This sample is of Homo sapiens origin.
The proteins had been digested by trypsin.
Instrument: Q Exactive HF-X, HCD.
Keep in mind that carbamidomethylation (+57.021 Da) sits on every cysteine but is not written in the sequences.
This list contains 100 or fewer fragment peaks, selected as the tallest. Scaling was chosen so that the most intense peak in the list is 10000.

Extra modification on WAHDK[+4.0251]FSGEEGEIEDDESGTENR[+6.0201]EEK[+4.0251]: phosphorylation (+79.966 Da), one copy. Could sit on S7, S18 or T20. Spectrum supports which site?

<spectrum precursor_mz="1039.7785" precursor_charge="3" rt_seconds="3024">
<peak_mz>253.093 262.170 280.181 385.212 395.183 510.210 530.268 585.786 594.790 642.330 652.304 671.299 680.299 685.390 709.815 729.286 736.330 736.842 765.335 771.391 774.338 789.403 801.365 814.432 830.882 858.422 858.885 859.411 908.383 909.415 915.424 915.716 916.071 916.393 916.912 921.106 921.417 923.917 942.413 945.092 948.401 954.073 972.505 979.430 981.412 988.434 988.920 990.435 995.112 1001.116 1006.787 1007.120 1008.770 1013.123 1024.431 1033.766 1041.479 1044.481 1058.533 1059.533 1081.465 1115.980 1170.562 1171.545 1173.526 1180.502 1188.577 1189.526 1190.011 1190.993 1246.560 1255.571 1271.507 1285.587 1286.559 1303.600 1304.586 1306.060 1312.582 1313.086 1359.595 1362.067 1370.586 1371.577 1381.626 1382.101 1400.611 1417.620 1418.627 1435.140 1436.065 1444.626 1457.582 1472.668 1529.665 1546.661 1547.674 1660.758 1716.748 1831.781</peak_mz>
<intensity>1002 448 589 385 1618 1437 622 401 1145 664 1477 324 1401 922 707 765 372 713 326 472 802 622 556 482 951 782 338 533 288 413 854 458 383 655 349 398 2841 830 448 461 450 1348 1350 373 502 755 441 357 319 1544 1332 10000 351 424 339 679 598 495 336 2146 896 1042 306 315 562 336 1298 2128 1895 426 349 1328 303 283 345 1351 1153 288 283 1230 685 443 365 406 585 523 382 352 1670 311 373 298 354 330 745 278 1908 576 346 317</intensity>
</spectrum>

Checked against y9 at 1059.533, y12 at 1418.627 and y13 at 1547.674: S7 fits, no fit for S18. With the modification on S7 there is a fit to y9 at 1059.533, y12 at 1418.627 and y13 at 1547.674; with it on T20 there is not. It sits on S7: WAHDK[+4.0251]FS[+79.9663]GEEGEIEDDESGTENR[+6.0201]EEK[+4.0251].

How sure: 0.90
Could also be: AWHDK[+4.0251]FS[+79.9663]GEEGEIEDDESGTENR[+6.0201]EEK[+4.0251] [0.10]
Explained peaks, taking the likeliest candidate:
mz,ion
253.093,internal HD
262.170,y2-18
280.181,y2
385.212,internal HDK[+4.0251]
395.183,b3
510.210,b4
530.268,y9(2+)
585.786,y10-18(2+)
594.790,y10(2+)
642.330,b5
652.304,y11(2+)
680.299,b12-98(2+)
685.390,y5
709.815,y12(2+)
729.286,b12(2+)
736.842,b13-98(2+)
765.335,y13-18(2+)
771.391,b6-18
774.338,y13(2+)
789.403,b6
801.365,b14-98(2+)
814.432,y6
830.882,y14(2+)
858.422,b7-98
858.885,b15-98(2+)
908.383,y23(3+)
916.393,b16-98(2+)
923.917,y16(2+)
954.073,y24(3+)
972.505,y8
979.430,y17-18(2+)
988.434,y17(2+)
1007.120,precursor-98(3+)
1024.431,b18-98(2+)
1033.766,precursor-18(3+)
1044.481,b9-98
1059.533,y9
1081.465,y19(2+)
1115.980,y20-98(2+)
1170.562,y10-18
1171.545,y10-17
1173.526,b10-98
1188.577,y10
1189.526,y21-98(2+)
1255.571,y22-98(2+)
1271.507,b10
1285.587,y11-18
1286.559,y11-17
1303.600,y11
1306.060,b23-98(2+)
1313.086,y23-98(2+)
1359.595,b12-98
1362.067,y23(2+)
1370.586,b24-98(2+)
1381.626,y24-98(2+)
1400.611,y12-18
1418.627,y12
1457.582,b12
1472.668,b13-98
1529.665,y13-18
1547.674,y13
1660.758,y14
1716.748,b15-98
1831.781,b16-98